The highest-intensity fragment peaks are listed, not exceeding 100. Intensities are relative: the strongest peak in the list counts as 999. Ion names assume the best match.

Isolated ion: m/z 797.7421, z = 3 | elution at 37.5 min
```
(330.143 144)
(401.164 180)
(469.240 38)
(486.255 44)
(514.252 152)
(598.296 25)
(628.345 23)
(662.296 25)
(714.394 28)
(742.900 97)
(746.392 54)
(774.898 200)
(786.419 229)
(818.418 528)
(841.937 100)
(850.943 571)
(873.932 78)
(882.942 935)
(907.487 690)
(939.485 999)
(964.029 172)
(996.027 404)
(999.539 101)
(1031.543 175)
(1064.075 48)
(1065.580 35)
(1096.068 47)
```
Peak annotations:
m/z 662.296: y6
m/z 746.392: y13++
m/z 774.898: y14++ +G
m/z 818.418: y15++ +S
m/z 882.942: y16++ +E
m/z 939.485: y17++ +I
m/z 996.027: y18++ +L
m/z 1031.543: y19++ +A
m/z 1096.068: y20++ +E
m/z 401.164: b4
m/z 514.252: b5 +L
m/z 873.932: y16-H2O++
m/z 486.255: a5
Peptide matches:
#1 AEEALIESGLNYAIVRP[Oxidation]GGMER (55%)
#2 AEEALIESGLNYAIVRPGGM[Oxidation]ER (35%)
Localization is not certain.

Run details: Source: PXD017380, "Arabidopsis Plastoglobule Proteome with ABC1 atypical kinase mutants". organism=Arabidopsis thaliana. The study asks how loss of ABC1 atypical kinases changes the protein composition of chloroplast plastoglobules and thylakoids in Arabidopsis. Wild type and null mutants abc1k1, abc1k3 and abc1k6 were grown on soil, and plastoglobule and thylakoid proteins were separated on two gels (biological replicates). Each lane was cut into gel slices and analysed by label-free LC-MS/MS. The sample: strain: Col-0; time: 2.5 weeks growth; medium: soil, 16 hour photoperiod. Digested with trypsin. Instrument of acquisition: Q Exactive.